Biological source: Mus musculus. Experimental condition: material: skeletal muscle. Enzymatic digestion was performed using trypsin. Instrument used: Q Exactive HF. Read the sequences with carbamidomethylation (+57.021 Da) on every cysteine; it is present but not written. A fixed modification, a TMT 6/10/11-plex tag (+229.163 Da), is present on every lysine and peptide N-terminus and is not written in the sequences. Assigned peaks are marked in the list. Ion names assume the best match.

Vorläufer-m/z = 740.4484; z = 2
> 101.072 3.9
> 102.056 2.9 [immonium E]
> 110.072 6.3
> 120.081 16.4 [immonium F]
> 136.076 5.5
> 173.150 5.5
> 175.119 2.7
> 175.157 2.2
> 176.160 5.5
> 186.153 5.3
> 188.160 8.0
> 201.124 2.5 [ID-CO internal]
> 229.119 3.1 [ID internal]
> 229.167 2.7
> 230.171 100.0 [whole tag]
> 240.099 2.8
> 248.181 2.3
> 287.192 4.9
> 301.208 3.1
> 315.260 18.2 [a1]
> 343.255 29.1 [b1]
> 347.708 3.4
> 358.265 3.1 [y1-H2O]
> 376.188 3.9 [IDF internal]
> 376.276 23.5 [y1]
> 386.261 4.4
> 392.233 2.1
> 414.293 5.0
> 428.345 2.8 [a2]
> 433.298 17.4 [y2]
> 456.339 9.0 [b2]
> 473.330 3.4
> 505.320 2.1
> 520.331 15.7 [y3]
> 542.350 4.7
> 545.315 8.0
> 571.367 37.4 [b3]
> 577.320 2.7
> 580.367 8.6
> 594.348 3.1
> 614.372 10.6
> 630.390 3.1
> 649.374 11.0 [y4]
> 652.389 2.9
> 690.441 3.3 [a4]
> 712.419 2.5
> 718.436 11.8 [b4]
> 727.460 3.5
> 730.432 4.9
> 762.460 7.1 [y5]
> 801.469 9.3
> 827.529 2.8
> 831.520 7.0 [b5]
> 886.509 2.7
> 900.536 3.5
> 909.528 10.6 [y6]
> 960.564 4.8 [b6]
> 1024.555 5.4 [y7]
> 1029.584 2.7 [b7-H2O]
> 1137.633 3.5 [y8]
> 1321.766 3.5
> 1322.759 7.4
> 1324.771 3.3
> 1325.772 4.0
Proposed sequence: LIDFLESGK
Confidence in the match: 0.99
Not ruled out: -
Mods: only the fixed ones
Theoretical neutral mass: 1478.8750 Da
Mass error: +4.9 ppm
Backbone bonds with an ion: 8 of 8
Species: Mus musculus
Measured neutral mass: 1478.882 Da
Probable co-eluting peptide: ALQSTAVEQFSM(+15.99)VFGK, 3+, precursor 739.74. Ions: 414.293 (b2), 542.350 (b3), 580.367 (y3), 730.432 (b5), 801.469 (b6), 900.536 (b7)